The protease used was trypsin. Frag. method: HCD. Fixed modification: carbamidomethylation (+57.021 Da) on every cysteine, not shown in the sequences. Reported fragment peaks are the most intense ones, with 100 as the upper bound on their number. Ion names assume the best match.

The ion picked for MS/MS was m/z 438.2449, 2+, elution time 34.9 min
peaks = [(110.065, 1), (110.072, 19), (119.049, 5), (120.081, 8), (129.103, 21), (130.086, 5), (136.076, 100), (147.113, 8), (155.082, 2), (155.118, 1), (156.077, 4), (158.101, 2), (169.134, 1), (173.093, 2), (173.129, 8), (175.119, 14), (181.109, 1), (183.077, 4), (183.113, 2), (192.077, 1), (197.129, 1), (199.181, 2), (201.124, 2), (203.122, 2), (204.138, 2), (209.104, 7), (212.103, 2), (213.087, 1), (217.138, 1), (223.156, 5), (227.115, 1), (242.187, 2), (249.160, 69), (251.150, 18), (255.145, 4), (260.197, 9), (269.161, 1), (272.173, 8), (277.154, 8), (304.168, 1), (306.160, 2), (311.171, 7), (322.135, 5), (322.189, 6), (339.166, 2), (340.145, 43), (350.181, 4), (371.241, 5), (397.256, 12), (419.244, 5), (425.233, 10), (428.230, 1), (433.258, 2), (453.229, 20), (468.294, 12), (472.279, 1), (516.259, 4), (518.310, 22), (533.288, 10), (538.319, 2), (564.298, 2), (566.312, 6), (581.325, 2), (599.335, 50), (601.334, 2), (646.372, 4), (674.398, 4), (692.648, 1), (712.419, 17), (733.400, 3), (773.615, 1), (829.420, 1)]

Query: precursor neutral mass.
874.475 Da [(m/z − 1.00728) × 2].

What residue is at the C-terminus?
K, that is, lysine.

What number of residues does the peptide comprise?
The peptide is 7 residues long.

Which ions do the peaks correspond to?
136.076 (imm Y), 249.160 (a_2), 599.335 (y_5), 340.145 (MAH internal), 129.103 (y_1-H2O), 453.229 (LMAH internal), 110.072 (imm H), 251.150 (HL internal), 712.419 (y_6), 397.256 (y_3), 468.294 (y_4), 260.197 (y_2), 277.154 (b_2), 147.113 (y_1), 209.104 (AH internal), 322.189 (AHL internal), 130.086 (y_1-NH3), 223.156 (HL-CO internal), 242.187 (y_2-H2O), 181.109 (AH-CO internal)

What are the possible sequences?
YLMAHLK (99%)